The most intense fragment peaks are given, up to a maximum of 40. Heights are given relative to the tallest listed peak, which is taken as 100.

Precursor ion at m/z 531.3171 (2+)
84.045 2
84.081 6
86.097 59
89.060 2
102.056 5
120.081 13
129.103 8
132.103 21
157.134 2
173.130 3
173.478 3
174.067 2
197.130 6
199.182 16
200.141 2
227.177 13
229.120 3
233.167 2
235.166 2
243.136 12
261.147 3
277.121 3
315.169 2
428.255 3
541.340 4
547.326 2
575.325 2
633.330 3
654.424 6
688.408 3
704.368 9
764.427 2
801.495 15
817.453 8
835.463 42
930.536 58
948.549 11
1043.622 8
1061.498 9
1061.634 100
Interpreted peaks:
- 132.103: y1 +I
- 261.147: y2 +E
- 764.427: y6
- 835.463: y7 +A
- 948.549: y8 +L
- 227.177: b2 +IL
- 541.340: b5 +AKD
- 654.424: b6 +L
- 801.495: b7 +F
- 930.536: b8 +E
- 243.136: y2-H2O
- 817.453: y7-H2O
- 199.182: a2
- 1061.634: p
- 200.141: internal-AK
- 229.120: internal-DL
- 277.121: internal-FE
- 315.169: internal-AKD
- 428.255: internal-LAKD
- 84.045: imm(E-H2O)
- 84.081: imm(K-NH3)
- 86.097: imm(L/I)
- 102.056: imm(E)
- 120.081: imm(F)
Proposed sequence: ILAKDLFEI
Probability: 99%
Formula: C51H84N10O14 | Theoretical neutral mass: 1060.6168 Da | Explained intensity: 86% | Protein: Fanconi anemia group J protein (BRIP1, Q9BX63) | Position in protein: 1165-1173 | Taxon: Homo sapiens | Order not shown by the fragments: K4-D5

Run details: Sample from Homo sapiens. Sample details: run type: fraction series; strain: SK-N-MC expressing HLA-A*02:01; material: cells; health: Ewing sarcoma; treatment: untreated; extract: HLA class I peptides (bb7.2 immunoprecipitation); fraction: 6. These peptides were analyzed without prior protease digestion. Tandem mass spectra were obtained on Orbitrap Fusion.